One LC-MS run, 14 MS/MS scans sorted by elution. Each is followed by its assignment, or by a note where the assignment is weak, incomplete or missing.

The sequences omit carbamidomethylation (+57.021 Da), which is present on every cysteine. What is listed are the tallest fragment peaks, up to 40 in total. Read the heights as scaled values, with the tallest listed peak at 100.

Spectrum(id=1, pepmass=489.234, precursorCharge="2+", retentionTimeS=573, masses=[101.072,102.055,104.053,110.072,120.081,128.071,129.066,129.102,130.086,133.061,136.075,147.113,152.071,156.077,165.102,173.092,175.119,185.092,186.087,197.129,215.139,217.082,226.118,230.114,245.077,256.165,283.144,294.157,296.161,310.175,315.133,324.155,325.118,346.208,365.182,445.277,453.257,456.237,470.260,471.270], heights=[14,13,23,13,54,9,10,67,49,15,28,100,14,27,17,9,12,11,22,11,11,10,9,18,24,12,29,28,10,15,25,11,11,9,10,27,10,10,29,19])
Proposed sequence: none found

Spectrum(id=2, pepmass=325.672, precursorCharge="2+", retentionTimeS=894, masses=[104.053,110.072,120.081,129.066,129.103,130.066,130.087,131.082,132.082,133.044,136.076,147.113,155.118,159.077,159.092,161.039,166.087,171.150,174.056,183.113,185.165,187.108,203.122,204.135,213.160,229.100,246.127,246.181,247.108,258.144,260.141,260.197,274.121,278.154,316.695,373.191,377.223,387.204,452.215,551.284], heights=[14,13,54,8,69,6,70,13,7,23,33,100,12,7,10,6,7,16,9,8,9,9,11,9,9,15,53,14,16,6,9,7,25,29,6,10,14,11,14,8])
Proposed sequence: no peptide assigned

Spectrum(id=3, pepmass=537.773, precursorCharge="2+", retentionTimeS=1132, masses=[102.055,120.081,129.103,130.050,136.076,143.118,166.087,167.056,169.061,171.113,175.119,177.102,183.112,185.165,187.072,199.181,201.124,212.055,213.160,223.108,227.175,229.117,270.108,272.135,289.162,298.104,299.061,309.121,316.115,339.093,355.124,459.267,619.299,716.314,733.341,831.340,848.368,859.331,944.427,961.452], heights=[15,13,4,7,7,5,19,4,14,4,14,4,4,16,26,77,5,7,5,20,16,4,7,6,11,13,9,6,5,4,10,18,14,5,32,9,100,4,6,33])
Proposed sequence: no reliable match

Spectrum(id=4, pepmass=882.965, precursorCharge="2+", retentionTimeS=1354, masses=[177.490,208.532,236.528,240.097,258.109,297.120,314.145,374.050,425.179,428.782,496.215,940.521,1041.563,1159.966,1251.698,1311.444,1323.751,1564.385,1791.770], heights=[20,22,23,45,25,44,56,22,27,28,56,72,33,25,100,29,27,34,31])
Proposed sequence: EQGQAPITPQQGQALAK
How sure: highly likely, 90%
Matched intensity: 64%; Stretches of unproven order: E1-Q2, G3-A5, P6-I7, P9-K17
Fragment assignments:
| m/z | ion |
|---|---|
| 240.097 | b2-H2O |
| 258.109 | b2 |
| 297.120 | b3-H2O |
| 314.145 | internal QGQ |
| 425.179 | b4-H2O |
| 496.215 | b5-H2O |
| 940.521 | y9 |
| 1041.563 | y10 |
| 1251.698 | y12 |

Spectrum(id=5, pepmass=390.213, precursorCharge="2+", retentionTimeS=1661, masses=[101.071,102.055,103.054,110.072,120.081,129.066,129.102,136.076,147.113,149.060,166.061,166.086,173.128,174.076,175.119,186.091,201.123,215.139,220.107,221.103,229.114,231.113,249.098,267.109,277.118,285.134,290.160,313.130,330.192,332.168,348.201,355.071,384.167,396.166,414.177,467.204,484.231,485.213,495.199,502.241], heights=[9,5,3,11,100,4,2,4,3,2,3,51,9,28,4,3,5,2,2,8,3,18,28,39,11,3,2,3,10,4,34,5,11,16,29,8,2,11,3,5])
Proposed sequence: unidentified

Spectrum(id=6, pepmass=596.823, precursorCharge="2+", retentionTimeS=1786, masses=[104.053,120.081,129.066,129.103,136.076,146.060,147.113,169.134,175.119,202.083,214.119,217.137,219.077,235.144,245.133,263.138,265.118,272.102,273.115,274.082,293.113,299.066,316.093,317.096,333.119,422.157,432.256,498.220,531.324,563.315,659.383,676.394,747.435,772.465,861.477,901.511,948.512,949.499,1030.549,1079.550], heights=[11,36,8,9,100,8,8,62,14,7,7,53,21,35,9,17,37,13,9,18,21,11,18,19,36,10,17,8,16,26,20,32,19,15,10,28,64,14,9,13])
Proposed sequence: LMSNALSTVTR
How sure: highly likely, 95%
Matched intensity: 28%; Stretches of unproven order: S7-T10
Fragment assignments:
| m/z | ion |
|---|---|
| 104.053 | imm(M) |
| 175.119 | y1 |
| 217.137 | a2 |
| 245.133 | b2 |
| 563.315 | y5 |
| 676.394 | y6 |
| 747.435 | y7 |
| 861.477 | y8 |
| 948.512 | y9 |
| 1079.550 | y10 |
Another precursor seems to contribute: YEELQVTVGR [z=2] - b2 293.113, b3 422.157, y4 432.256, y5 531.324, y6 659.383, y7 772.465, y8 901.511, y9 1030.549

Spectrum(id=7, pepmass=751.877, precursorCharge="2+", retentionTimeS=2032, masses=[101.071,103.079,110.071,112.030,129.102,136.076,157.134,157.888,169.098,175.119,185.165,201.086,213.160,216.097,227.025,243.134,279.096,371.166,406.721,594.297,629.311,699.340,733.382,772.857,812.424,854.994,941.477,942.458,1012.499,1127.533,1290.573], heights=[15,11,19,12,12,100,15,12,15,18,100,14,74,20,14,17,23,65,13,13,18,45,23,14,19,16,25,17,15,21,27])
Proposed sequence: unidentified

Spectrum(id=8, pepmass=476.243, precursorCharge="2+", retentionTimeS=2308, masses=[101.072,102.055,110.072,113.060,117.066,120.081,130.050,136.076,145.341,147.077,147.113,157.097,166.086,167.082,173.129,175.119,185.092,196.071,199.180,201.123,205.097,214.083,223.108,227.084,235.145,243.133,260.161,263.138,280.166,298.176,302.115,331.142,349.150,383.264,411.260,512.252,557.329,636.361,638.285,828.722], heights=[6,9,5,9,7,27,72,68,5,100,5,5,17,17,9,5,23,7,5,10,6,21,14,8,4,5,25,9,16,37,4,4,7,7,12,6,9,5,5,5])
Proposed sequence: no confident match

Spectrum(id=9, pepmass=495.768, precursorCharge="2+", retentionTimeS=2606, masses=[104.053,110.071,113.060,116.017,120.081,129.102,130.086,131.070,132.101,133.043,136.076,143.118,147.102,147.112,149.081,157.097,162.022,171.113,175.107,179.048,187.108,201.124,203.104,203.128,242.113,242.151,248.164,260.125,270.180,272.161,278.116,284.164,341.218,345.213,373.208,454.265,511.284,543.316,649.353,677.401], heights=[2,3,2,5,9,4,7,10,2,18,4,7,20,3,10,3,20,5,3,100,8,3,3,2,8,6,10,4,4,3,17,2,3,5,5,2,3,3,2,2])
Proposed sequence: no reliable match

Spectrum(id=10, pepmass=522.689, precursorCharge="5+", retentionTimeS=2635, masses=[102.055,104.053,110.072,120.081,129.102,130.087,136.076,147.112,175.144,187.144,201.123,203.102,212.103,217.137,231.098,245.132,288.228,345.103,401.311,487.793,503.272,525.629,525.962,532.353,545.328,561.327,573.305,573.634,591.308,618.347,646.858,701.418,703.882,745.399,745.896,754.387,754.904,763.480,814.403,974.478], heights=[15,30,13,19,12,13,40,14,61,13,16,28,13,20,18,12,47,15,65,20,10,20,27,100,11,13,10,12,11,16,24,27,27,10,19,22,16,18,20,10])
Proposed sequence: unassigned

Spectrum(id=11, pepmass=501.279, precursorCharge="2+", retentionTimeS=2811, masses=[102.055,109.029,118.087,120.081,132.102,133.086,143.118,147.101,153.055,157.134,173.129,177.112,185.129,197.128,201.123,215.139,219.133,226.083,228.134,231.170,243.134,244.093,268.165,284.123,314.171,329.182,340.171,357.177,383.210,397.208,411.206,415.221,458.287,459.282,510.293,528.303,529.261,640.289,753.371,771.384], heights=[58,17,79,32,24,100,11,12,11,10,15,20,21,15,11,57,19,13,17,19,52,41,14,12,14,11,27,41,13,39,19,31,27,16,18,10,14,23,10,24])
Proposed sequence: LEATINELV
How sure: highly likely, 90%
Matched intensity: 46%; Stretches of unproven order: L1-E2, N6-E7
Fragment assignments:
| m/z | ion |
|---|---|
| 102.055 | imm(E) |
| 118.087 | y1 |
| 215.139 | a2 |
| 231.170 | y2 |
| 243.134 | b2 |
| 314.171 | b3 |
| 329.182 | internal TIN |
| 357.177 | internal INE |
| 397.208 | b4-H2O |
| 415.221 | b4 |
| 510.293 | b5-H2O |
| 528.303 | b5 |
| 753.371 | b7-H2O |
| 771.384 | b7 |

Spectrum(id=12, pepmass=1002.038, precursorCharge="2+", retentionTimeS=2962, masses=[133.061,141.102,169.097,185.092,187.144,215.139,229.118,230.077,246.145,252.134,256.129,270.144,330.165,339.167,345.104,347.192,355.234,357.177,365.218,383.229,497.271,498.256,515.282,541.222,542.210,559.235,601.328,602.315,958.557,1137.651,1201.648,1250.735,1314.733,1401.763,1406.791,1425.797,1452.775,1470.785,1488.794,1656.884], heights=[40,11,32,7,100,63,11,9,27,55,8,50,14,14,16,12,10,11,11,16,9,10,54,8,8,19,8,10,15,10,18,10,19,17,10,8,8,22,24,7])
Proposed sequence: not identified

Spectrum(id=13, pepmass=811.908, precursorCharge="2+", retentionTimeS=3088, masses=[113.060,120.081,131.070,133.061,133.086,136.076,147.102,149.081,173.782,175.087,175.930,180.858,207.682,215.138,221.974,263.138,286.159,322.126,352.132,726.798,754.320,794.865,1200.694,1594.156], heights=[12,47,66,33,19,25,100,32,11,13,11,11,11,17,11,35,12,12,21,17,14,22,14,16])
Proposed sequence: unknown

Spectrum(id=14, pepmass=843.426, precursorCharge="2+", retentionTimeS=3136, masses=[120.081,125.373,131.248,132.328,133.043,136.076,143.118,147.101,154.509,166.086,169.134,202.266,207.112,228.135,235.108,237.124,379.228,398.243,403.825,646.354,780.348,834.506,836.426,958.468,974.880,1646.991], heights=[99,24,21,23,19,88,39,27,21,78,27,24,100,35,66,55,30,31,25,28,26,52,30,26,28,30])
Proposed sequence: not identified

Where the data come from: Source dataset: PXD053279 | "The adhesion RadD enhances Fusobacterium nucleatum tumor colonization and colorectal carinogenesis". The material is from Homo sapiens. Sample conditions: strain: HCT116 (prey membrane proteins); material: streptavidin pull-down eluate; genotype: wild type F. nucleatum bait; treatment: bait: biotinylated F. nucleatum membrane proteins. Protease used: trypsin. These are HCD spectra acquired on Q Exactive HF.